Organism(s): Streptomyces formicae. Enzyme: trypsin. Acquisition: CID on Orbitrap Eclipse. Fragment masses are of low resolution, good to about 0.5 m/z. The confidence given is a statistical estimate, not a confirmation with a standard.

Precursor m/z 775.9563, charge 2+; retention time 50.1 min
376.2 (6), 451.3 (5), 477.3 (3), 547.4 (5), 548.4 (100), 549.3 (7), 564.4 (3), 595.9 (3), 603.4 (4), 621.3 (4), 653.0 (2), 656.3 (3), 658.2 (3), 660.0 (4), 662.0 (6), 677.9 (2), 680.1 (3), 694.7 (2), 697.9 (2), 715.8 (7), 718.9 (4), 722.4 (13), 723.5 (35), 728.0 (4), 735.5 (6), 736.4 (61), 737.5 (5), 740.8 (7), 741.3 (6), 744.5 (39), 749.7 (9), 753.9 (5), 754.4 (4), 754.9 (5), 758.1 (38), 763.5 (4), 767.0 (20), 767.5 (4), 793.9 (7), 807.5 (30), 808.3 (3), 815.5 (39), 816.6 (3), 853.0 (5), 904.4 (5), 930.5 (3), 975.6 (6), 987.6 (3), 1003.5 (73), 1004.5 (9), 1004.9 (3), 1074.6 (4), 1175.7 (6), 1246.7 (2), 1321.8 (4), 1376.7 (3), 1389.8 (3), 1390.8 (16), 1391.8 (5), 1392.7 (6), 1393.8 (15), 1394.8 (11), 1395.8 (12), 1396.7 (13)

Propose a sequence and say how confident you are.
[TMTpro]-ATSGDAPVPK[TMTpro] - high

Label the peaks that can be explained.
- y1, 451.3
- y2, 548.4
- y4, 744.5
- y5, 815.5
- y6, 930.5
- y7, 987.6
- y8, 1074.6
- y9, 1175.7
- b1, 376.2
- b2, 477.3
- b3, 564.4
- b4, 621.3
- b5, 736.4
- b6, 807.5
- b7, 904.4
- b8, 1003.5
- b4-H2O, 603.4
- a8, 975.6
- precursor-H2O++, 767.0
- y2 isotope, 549.3
- b5 isotope, 737.5
- b6 isotope, 808.3
- y5 isotope, 816.6
- b8 isotope, 1004.5

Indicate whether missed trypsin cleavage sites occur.
Missed sites: 0.

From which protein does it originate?
Putative serine/threonine protein kinase (KY5_3665, A0A291QB31), residues 501 to 510.

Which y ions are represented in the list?
y1, y2, y4, y5, y6, y7, y8 and y9.